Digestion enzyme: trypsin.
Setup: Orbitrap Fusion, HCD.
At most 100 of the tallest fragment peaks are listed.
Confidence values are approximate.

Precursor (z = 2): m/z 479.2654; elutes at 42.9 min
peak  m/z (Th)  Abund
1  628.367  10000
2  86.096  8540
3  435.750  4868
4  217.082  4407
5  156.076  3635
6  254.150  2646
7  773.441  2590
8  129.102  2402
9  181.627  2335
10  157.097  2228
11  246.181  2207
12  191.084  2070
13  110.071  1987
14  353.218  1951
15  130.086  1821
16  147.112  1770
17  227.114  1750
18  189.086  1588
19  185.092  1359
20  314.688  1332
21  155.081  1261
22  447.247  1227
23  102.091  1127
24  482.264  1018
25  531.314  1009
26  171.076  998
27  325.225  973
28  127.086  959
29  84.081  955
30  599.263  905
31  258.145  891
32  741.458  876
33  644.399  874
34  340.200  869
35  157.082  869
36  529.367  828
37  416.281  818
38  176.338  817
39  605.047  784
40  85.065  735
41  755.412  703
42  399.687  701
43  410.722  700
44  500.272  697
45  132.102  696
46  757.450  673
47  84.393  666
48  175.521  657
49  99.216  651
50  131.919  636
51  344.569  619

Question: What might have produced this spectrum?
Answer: SPEDIGIVK
P(correct): 99%

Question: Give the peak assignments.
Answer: 86.10 -> L/I immonium; 435.75 -> y8 2+; 773.44 -> y7; 129.10 -> y1-H2O; 157.10 -> a2; 246.18 -> y2; 130.09 -> y1-NH3; 147.11 -> y1; 185.09 -> b2; 84.08 -> K-NH3 immonium; 599.26 -> b6; 644.40 -> y6; 529.37 -> y5; 416.28 -> y4

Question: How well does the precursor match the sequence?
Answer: Calculated m/z 479.2662 implies an error of -1.7 ppm.

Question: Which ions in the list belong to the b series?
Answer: b2 and b6.

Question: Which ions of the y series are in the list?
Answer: y1, y2, y4, y5, y6, y7 and y8.

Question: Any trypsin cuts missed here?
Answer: None.